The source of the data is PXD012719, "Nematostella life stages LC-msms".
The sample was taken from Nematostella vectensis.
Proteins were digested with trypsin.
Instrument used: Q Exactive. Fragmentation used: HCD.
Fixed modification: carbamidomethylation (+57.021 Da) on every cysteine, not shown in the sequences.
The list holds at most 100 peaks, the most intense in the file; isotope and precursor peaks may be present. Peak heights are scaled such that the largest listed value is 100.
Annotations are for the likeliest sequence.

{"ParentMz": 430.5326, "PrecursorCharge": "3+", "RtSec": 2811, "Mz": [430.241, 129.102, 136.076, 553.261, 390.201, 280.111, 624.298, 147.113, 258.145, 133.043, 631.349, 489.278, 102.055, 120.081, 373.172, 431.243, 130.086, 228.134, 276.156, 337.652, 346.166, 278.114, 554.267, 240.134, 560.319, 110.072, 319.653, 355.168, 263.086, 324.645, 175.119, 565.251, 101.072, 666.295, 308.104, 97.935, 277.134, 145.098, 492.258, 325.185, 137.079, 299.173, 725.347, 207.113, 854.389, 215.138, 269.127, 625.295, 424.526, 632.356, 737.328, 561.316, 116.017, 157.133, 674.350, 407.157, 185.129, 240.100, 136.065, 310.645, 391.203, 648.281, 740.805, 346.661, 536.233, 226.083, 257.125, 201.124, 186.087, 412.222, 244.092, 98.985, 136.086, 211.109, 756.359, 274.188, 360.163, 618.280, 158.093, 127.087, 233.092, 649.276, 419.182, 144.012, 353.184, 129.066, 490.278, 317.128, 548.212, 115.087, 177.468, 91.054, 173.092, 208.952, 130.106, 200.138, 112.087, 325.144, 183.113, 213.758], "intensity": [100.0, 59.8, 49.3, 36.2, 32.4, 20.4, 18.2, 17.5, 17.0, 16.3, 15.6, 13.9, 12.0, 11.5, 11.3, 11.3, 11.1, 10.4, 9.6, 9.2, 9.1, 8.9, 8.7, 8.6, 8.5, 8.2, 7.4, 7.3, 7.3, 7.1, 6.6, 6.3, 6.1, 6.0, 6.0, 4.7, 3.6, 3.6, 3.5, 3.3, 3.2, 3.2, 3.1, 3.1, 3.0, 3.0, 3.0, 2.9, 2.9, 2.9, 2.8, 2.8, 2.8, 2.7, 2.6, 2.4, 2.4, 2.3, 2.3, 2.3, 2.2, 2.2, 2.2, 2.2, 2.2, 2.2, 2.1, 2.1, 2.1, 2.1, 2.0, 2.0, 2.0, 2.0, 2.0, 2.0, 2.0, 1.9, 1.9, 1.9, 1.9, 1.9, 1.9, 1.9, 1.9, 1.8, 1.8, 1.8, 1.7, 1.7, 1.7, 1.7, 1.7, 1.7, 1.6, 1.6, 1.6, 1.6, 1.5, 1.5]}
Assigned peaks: 147.113 = y1; 276.156 = y2; 390.201 = y3; 553.261 = y4; 277.134 = y4++; 624.298 = y5; 725.347 = y6; 854.389 = y7; 308.104 = b2; 565.251 = b4; 666.295 = b5; 737.328 = b6; 129.102 = y1-H2O; 130.086 = y1-NH3; 258.145 = y2-H2O; 373.172 = y3-NH3; 536.233 = y4-NH3; 548.212 = b4-NH3; 648.281 = b5-H2O; 324.645 = b5-H2O++; 360.163 = b6-H2O++; 133.043 = a1; 280.111 = a2; 424.526 = precursor-H2O+++; 145.098 = TA-CO internal; 173.092 = TA internal; 226.083 = NE-H2O internal; 244.092 = NE internal; 278.114 = YN internal; 407.157 = YNE internal; 102.055 = immonium E; 120.081 = immonium F; 136.076 = immonium Y; 130.106 = y1-H2O isotope; 137.079 = immonium Y isotope; 325.144 = b5-H2O++ isotope; 391.203 = y3 isotope; 554.267 = y4 isotope; 625.295 = y5 isotope
Peptide call: CFKETAYNEK
Certainty: 99%
PTMs: only the fixed ones | Formula: C56H84N14O19S | Theoretical neutral mass: 1288.5758 Da | Bond coverage: 8 of 9 | Measured neutral mass: 1288.576 Da